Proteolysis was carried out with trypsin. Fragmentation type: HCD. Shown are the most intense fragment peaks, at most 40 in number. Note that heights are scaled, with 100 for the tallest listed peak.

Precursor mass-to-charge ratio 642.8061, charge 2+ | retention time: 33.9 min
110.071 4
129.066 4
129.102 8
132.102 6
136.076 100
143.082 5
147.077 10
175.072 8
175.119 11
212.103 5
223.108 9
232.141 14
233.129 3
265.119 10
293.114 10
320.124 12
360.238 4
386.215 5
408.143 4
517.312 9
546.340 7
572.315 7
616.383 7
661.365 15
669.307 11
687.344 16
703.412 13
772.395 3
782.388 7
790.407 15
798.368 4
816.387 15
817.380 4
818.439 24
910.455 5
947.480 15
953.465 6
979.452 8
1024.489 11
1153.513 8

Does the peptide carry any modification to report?
Nope.

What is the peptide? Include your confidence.
YPNQIYEAMR
Probability: 0.99

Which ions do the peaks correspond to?
136.08 is imm(Y) | 175.12 is y1 | 233.13 is a2 | 669.31 is y5 | 782.39 is y6 | 910.46 is y7 | 979.45 is b8 | 1024.49 is y8

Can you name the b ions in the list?
b8.